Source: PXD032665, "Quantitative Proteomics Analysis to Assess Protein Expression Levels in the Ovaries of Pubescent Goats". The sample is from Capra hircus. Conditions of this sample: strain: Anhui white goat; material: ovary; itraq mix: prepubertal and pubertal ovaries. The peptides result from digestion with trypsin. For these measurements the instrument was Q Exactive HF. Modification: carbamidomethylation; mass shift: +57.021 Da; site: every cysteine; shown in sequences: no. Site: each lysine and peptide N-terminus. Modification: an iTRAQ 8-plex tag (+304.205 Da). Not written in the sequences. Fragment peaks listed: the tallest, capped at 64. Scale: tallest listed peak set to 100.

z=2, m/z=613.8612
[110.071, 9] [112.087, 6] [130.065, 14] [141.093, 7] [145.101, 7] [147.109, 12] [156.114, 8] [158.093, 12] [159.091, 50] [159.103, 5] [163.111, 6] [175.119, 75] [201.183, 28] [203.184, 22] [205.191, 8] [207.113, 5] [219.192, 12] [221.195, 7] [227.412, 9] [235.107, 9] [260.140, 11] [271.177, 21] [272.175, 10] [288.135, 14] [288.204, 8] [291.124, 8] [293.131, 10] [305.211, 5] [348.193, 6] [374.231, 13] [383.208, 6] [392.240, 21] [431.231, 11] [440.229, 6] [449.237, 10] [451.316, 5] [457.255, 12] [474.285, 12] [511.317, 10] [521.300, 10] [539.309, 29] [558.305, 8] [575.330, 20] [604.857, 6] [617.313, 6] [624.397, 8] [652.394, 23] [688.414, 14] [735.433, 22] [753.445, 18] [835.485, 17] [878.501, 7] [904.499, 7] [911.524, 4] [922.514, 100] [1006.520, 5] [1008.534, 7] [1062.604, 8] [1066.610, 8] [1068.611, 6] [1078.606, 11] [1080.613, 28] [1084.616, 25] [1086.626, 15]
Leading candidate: SFITWLR
Confidence: 99%
Alternative assignments: nothing close
Calculated mass: 1225.7126 Da | Precursor error: -3.9 ppm | Share of listed intensity explained: 47% | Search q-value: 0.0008 | Measured neutral mass: 1225.708 Da | Stretches of unproven order: none
Fragment ions: 112.087 is immonium R-NH3, 158.093 is y1-NH3, 159.091 is immonium W, 175.119 is y1, 260.140 is TW-CO internal, 271.177 is y2-NH3, 288.135 is TW internal, 288.204 is y2, 305.211 is tag ion, 392.240 is b1, 457.255 is y3-NH3, 474.285 is y3, 511.317 is a2, 521.300 is b2-H2O, 539.309 is b2, 558.305 is y4-NH3, 575.330 is y4, 604.857 is p-H2O 2+, 624.397 is a3, 652.394 is b3, 688.414 is y5, 735.433 is b4-H2O, 753.445 is b4, 835.485 is y6